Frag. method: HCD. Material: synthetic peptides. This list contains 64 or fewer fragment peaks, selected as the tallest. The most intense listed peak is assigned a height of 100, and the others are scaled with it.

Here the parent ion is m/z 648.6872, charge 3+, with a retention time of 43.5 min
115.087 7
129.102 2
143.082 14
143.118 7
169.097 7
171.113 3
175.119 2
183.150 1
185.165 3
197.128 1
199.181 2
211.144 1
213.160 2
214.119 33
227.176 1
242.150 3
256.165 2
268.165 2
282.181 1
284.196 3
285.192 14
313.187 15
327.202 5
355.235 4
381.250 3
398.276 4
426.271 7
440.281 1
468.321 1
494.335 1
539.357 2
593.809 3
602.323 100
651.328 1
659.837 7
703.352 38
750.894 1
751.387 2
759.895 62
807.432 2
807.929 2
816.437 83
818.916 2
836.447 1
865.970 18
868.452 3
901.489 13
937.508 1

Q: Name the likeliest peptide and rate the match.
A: AAAVLLSDPQFQWSVRR, probability 99%

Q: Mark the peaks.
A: 115.09 = a2+, 143.08 = b2+, 143.12 = int. AV-CO, 171.11 = int. AV, 175.12 = y1+, 185.17 = int. VL-CO, 199.18 = int. LL-CO, 213.16 = int. VL, 214.12 = b3+, 227.18 = int. LL, 242.15 = int. AAV, 284.20 = int. AVL, 285.19 = a4+, 313.19 = b4+, 355.24 = int. AAVL, 398.28 = a5+, 426.27 = b5+, 539.36 = b6+, 593.81 = y9-NH3++, 602.32 = y9++, 651.33 = y10-NH3++, 659.84 = y10++, 703.35 = y11++, 750.89 = y12-H2O++, 751.39 = y12-NH3++, 759.90 = y12++, 807.43 = y13-H2O++, 807.93 = y13-NH3++, 816.44 = y13++, 865.97 = y14++, 901.49 = y15++

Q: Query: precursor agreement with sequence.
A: Calc. m/z 648.6865, error +1.0 ppm.

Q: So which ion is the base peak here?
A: The peak at m/z 602.323 is the ion y9++, which here means the last 9 residues (PQFQWSVRR), charge 2+.

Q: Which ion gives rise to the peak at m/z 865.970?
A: That's y14++ at m/z 865.970, in other words the last 14 residues (VLLSDPQFQWSVRR), charge 2+.